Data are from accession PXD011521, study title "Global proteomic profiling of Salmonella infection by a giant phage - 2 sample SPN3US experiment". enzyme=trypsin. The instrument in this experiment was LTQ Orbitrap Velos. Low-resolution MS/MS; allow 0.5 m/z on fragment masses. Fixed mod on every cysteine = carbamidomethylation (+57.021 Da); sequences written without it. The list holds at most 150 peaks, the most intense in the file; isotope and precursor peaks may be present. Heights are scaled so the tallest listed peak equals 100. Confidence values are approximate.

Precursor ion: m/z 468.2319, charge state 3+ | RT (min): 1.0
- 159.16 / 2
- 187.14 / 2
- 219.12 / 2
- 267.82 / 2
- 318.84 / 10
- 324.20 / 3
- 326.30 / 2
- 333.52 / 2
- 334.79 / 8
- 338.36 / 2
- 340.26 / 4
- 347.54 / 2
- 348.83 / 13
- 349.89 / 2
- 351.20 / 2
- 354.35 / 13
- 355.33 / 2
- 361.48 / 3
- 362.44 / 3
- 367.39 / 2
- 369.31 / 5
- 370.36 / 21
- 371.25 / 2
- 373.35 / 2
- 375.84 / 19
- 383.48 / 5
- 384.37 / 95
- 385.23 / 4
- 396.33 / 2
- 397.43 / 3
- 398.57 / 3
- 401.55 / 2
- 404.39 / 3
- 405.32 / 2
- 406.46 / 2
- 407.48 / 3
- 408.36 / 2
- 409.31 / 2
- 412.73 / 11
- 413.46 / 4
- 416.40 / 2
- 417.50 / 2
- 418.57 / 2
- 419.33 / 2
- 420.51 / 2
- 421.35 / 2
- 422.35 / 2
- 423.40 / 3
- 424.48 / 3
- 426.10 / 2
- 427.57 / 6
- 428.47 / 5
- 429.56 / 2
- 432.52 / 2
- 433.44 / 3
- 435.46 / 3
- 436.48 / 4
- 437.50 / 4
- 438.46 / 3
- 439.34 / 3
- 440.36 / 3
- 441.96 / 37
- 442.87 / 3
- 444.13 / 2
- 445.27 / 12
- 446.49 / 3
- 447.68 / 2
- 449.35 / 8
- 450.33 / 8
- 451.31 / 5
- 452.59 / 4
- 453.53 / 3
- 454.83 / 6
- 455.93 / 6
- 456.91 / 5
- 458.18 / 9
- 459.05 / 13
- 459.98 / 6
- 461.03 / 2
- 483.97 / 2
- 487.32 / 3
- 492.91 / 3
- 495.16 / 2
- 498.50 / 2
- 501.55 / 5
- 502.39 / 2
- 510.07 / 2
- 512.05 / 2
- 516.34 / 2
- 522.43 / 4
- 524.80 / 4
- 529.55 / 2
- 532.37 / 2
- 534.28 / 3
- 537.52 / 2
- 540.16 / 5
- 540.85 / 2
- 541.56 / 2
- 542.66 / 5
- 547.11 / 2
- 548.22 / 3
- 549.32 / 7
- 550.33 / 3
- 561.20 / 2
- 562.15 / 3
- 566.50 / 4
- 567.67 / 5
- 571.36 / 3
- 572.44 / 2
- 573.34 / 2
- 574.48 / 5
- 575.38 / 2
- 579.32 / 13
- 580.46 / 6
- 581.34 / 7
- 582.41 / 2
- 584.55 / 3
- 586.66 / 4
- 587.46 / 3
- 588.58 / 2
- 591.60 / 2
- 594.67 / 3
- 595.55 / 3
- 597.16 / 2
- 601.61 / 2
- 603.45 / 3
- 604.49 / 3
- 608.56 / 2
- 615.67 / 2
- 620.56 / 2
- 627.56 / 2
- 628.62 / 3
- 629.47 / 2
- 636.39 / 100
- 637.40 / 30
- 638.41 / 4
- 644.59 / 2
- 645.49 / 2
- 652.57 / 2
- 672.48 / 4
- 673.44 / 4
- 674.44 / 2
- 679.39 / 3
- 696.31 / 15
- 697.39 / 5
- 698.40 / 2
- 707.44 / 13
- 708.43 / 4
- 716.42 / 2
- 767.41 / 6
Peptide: WHPQFAGGDFIK
Reliability: almost certain, 99%
Mods: none; Molecular formula: C68H91N17O16; Theoretical neutral mass: 1401.6830 Da; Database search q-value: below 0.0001; Neutral mass: 1401.674 Da; Order not fixed by the main ion series: W1-H2, P3-Q4, D9-K12
What each peak is: 318.84 y(6)++; 324.20 b(2); 348.83 b(5)++; 354.35 y(7)++; 384.37 b(6)++; 412.73 b(7)++; 522.43 y(4); 549.32 b(4); 550.33 b(4) 13C; 579.32 y(5); 580.46 y(5) 13C; 636.39 y(6); 637.40 y(6) 13C; 696.31 b(5); 697.39 b(5) 13C; 707.44 y(7); 708.43 y(7) 13C; 767.41 b(6)